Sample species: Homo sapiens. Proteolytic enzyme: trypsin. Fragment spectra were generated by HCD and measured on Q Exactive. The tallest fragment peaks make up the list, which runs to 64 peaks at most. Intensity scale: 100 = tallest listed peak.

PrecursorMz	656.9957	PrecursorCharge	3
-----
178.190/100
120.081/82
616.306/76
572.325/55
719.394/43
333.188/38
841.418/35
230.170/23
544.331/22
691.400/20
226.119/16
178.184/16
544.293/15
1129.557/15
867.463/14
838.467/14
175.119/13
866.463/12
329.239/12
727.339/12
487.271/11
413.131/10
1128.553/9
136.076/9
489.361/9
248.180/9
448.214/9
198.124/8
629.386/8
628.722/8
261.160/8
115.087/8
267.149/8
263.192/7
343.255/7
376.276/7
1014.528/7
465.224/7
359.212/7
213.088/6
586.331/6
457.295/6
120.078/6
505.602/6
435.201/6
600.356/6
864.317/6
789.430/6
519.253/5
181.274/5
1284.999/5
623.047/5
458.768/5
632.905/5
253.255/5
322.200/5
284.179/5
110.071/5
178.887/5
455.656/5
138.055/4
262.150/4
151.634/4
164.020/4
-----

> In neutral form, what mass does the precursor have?
1967.965 Da, obtained as 3 × (m/z − 1.00728).

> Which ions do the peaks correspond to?
Imm-F: 120.081
y1: 175.119
internal PQ-CO: 198.124
internal DP: 213.088
internal PQ: 226.119
cleaved tag: 230.170
y2: 262.150
b1: 329.239
y3: 333.188
y4: 448.214
y5: 519.253
a4: 544.331
b4: 572.325
y6: 616.306
a5: 691.400
b5: 719.394
y7-NH3: 727.339
a6: 838.467
y8: 841.418
b6: 866.463
b8: 1128.553

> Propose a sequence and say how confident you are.
[+229.1629]-VGGEFFFDPQPADASR
Match probability: 0.99